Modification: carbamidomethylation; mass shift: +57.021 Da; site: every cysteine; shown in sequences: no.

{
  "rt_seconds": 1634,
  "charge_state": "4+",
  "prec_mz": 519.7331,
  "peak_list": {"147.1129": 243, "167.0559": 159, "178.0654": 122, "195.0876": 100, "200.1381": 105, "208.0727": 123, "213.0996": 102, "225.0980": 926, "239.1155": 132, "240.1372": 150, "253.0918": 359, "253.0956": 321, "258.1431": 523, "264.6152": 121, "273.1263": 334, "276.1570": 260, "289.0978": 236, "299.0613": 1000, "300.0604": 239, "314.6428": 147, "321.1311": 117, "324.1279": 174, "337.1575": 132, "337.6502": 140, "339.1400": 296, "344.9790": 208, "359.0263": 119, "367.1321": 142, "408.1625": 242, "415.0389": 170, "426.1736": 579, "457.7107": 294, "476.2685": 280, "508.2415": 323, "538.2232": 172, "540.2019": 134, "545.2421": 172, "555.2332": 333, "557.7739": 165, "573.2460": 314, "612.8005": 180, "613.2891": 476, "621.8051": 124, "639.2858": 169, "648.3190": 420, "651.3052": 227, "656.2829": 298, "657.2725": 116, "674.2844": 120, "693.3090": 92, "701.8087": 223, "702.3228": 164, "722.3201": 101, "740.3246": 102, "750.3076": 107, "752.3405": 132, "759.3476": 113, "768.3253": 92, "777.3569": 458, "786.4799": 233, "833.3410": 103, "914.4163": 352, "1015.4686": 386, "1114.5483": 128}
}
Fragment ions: 147.1129 y1 +K, 276.1570 y2 +E, 476.2685 y4 +TV, 648.3190 y6 +GD, 777.3569 y7 +E, 914.4163 y8 +H, 457.7107 y8++, 1015.4686 y9 +T, 508.2415 y9++, 1114.5483 y10 +V, 557.7739 y10++, 621.8051 y11++ +Q, 701.8087 y12++ +C, 752.3405 y13++ +T, 225.0980 b2 +SH, 339.1400 b3 +N, 426.1736 b4 +S, 573.2460 b5 +F, 674.2844 b6 +T, 337.6502 b6++, 258.1431 y2-H2O, 759.3476 y7-H2O, 612.8005 y11-H2O++, 613.2891 y11-NH3++, 693.3090 y12-NH3++, 321.1311 b3-H2O, 408.1625 b4-H2O, 555.2332 b5-H2O, 656.2829 b6-H2O, 657.2725 b6-NH3, 239.1155 internal TH, 289.0978 internal CQ, 324.1279 internal HEG
Sequence: SHNSFTCQVTHEGDTVEK [firm]
Chemical formula: C85H130N26O33S; Monoisotopic mass: 2074.9014 Da; Precursor error: +0.9 ppm; Backbone bonds with an ion: 14 of 17; Order not shown by the fragments: S1-H2, G13-D14, T15-V16

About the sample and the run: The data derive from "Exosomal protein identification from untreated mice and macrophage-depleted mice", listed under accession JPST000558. This sample is of Mus musculus origin. Experimental condition: material: plasma-derived exosomes; treatment: untreated. Proteins were proteolysed with trypsin. Data acquired on Q Exactive.